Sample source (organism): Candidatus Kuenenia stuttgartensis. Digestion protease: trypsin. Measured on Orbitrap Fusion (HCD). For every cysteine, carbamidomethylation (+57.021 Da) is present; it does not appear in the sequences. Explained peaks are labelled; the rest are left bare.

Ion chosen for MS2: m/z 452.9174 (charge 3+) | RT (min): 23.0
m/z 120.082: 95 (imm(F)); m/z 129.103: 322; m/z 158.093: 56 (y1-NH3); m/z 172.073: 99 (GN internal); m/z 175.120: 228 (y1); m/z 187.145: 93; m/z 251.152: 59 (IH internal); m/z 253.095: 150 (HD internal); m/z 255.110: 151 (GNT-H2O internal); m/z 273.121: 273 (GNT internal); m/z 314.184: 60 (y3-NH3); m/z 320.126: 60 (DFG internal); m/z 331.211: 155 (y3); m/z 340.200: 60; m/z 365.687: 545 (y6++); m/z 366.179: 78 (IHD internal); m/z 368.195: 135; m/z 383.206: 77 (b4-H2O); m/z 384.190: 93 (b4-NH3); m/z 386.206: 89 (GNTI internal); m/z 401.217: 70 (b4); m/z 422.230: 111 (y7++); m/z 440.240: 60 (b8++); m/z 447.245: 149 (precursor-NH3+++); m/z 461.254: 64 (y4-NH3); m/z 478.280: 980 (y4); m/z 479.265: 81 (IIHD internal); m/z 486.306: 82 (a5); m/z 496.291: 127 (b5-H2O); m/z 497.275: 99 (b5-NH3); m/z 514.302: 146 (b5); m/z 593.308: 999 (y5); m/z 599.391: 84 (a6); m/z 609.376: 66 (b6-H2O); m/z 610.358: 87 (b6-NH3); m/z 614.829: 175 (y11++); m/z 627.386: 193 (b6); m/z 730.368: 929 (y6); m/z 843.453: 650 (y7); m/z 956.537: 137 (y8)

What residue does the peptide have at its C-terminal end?
Arginine, R.

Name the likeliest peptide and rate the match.
KGNTIIHDFGVR
Posterior probability: 99%
Not ruled out: none found

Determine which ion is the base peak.
m/z 593.308 is assigned as y5, that is, the last 5 residues (DFGVR), charge 1+.

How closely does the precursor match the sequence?
Referenced to the computed m/z of 452.9176, the error is -0.5 ppm.

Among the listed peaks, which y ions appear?
y1, y3, y4, y5, y6, y7, y8 and y11.

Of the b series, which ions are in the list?
b4, b5, b6 and b8.